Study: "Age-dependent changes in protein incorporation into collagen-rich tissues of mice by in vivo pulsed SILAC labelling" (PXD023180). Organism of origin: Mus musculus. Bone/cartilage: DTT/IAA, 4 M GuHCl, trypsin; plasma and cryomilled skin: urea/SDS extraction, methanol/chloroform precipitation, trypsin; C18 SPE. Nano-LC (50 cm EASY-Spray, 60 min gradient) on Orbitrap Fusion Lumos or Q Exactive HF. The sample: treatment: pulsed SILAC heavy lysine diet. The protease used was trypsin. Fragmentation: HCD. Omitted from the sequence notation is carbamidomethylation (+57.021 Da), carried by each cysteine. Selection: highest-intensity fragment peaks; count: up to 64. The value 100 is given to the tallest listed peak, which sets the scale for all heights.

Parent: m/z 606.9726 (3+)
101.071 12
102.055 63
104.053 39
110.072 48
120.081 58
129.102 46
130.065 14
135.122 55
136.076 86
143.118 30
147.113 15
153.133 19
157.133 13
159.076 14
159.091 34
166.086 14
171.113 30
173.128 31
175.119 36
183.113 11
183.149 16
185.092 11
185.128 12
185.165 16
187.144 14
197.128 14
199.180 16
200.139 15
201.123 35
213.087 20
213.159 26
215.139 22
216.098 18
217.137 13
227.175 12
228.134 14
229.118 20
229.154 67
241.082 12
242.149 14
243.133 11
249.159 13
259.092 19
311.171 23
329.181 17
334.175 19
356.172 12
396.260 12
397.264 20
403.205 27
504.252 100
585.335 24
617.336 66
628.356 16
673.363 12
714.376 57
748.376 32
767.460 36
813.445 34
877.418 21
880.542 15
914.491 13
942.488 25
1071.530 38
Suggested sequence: SLRIDEVEEMLTNNR
Probability: 99%
Modifications: none
Molecular formula: C74H127N23O28S
Error: +1.0 ppm
Backbone bonds with an ion: 10 of 14
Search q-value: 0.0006
Protein match: NADH dehydrogenase [ubiquinone] iron-sulfur protein 2, mitochondrial (Ndufs2, Q91WD5)
Protein positions: 252-266
Observed mass: 1817.896 Da
Peptide ends: one end was not made by the enzyme
Order not shown by the fragments: S1-L2, R3-D5
What each peak is: 175.12 y1, 403.21 y3, 504.25 y4, 617.34 y5, 748.38 y6, 877.42 y7, 201.12 b2, 585.34 b5, 714.38 b6, 813.45 b7, 942.49 b8, 1071.53 b9, 183.11 b2-H2O, 173.13 a2, 914.49 a8, 311.17 int. LTN-H2O, 329.18 int. LTN, 102.06 imm(E), 104.05 imm(M)